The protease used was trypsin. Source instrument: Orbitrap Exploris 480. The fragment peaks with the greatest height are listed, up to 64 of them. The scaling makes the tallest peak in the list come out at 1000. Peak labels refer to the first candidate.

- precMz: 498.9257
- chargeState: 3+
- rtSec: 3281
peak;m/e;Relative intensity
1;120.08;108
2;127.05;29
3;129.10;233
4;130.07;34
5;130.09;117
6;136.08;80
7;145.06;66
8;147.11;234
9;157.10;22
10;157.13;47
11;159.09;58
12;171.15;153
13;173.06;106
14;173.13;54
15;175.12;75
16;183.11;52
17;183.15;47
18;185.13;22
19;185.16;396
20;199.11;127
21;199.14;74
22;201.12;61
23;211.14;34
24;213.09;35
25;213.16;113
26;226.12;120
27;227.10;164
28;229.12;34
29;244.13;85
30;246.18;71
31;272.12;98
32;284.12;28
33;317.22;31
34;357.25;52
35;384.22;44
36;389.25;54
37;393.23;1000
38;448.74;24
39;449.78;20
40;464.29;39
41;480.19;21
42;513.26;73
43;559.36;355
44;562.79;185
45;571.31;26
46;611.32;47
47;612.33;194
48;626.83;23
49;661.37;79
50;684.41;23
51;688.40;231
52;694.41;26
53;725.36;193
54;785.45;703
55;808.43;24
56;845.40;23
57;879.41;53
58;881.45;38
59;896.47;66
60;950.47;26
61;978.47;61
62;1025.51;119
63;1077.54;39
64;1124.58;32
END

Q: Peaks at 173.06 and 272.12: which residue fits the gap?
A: The step is 99.06; valine (V) has residue mass 99.07 and matches it.

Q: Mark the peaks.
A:
mz,ion
147.11,y1+ +K
246.18,y2+ +V
896.47,y7+
448.74,y7++
1025.51,y8+ +E
513.26,y8++
1124.58,y9+ +V
562.79,y9++
612.33,y10++ +V
173.06,b2+ +DG
272.12,b3+ +V
129.10,y1-H2O+
130.09,y1-NH3+
145.06,a2+
244.13,a3+
120.08,imm. F

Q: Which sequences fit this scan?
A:
- DGVVVETDRMFVK - 0.99

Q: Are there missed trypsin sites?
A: The chain stayed uncut after R9, which makes 1.